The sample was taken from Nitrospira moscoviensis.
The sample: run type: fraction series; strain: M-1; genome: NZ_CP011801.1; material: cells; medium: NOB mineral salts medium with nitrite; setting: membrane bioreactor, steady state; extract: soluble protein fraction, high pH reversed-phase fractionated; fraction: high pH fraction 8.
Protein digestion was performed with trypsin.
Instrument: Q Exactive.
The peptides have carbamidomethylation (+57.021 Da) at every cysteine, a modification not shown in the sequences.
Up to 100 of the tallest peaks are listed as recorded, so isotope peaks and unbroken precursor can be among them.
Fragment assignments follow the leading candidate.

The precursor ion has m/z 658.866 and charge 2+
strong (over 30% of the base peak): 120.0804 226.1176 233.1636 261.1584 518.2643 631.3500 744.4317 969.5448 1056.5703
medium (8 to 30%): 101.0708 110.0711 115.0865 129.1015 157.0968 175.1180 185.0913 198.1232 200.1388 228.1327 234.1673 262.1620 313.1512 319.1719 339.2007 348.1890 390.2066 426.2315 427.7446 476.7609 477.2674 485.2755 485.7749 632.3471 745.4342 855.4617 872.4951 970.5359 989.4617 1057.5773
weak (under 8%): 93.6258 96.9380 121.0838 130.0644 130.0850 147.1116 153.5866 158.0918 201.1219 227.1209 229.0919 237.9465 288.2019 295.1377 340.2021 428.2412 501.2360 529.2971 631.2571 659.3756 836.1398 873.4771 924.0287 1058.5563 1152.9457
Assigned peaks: 175.1180: y1 +R; 319.1719: y3 +GS; 390.2066: y4 +A; 518.2643: y5 +Q; 631.3500: y6 +I; 744.4317: y7 +L; 872.4951: y8 +Q; 969.5448: y9 +P; 485.2755: y9++; 1056.5703: y10 +S; 261.1584: b2 +FI; 348.1890: b3 +S; 158.0918: y1-NH3; 501.2360: y5-NH3; 855.4617: y8-NH3; 427.7446: y8-H2O++; 476.7609: y9-NH3++; 233.1636: a2; 157.0968: internal SP-CO; 185.0913: internal SP; 198.1232: internal PQ-CO; 201.1219: internal IS; 226.1176: internal PQ; 295.1377: internal SPQ-H2O; 313.1512: internal SPQ; 339.2007: internal PQL; 426.2315: internal ISPQ; 101.0708: imm Q; 120.0804: imm F; 121.0838: imm F M+1; 227.1209: internal PQ M+1; 234.1673: a2 M+1; 262.1620: b2 M+1; 340.2021: internal PQL M+1; 485.7749: y9++ M+1; 745.4342: y7 M+1; 1057.5773: y10 M+1
Match: FISPQLIQAGSR - high
Formula: C59H97N17O17 | Intensity explained: 80% | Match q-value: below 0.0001 | Precursor neutral mass: 1315.717 Da | Order not fixed by the main ion series: F1-I2, G10-S11